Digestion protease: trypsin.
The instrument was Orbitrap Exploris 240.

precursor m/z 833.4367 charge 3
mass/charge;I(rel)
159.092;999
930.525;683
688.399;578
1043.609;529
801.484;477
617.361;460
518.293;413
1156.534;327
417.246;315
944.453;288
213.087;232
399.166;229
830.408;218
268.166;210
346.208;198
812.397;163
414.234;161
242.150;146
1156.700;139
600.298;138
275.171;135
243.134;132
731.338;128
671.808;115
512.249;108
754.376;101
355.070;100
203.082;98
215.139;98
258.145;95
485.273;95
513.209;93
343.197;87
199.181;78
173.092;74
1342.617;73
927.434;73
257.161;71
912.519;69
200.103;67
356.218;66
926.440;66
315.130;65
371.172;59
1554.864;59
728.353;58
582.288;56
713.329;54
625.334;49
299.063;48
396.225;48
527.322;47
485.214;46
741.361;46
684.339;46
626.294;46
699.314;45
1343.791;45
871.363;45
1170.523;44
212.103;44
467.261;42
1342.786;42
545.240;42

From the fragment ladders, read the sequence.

In neutral form, the 3+ precursor at m/z 833.4367 has a mass of 2497.288 Da.

Start at 19.018 (water plus a proton) and follow the y series from the C-terminus:
y2 275.171: +256.153 = maybe K + Q; order not shown
y3 346.208: +71.037 = A
y4 417.246: +71.038 = A
y5 518.293: +101.047 = T
y6 617.361: +99.068 = V
y7 688.399: +71.038 = A
y8 801.484: +113.085 = L/I
y9 930.525: +129.041 = E
y10 1043.609: +113.084 = L/I
y11 1156.700: +113.091 = L/I
y ion 1554.864: +398.164 = an open gap
From: last y ion; to: whole peptide (MH+); difference: 943.43 = an open gap

b series read N-terminus first; origin at a proton (1.007):
b2 173.092: +172.085 = maybe A + T; order not shown
b4 414.234: +241.142 = maybe L/I + Q; order not shown
b5 485.273: +71.039 = A
b6 600.298: +115.025 = D
b7 731.338: +131.040 = M
b8 830.408: +99.070 = V
b9 944.453: +114.045 = N
b11 1156.534: +212.081 = maybe D + P; order not shown
b12 1342.617: +186.083 = W

The steps fix [172.085][241.142]ADMVN[212.081]WLLELAVTAA[256.153], where a mass stands for residues that they leave open. Any L could be I.

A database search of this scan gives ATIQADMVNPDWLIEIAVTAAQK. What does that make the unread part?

172.085 = AT (calculated 172.085)
241.142 = IQ (calculated 241.143)
212.081 = PD (calculated 212.080)
256.153 = QK (calculated 256.154)
Whole peptide: calculated 2497.289 Da, measured 2497.288.

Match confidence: confident, 99%
Peaks accounted for:
159.09: W immonium
173.09: b2
200.10: internal QA
212.10: internal NP
213.09: internal PD
215.14: internal TI
242.15: internal IQ
243.13: internal IE
257.16: y2-H2O
258.15: y2-NH3
268.17: b3-H2O
275.17: y2
315.13: internal QAD
343.20: internal TIQ
346.21: y3
356.22: internal LIE
396.23: b4-H2O
399.17: internal PDW
414.23: b4
417.25: y4
467.26: b5-H2O
485.27: b5
512.25: internal PDWL
513.21: internal NPDW
518.29: y5
582.29: b6-H2O
600.30: b6
617.36: y6
625.33: internal PDWLI
688.40: y7
713.33: b7-H2O
731.34: b7
754.38: internal PDWLIE
801.48: y8
812.40: b8-H2O
830.41: b8
912.52: y9-H2O
926.44: b9-H2O
930.53: y9
944.45: b9
1043.61: y10
1156.53: b11
1156.70: y11
1342.62: b12
1554.86: y14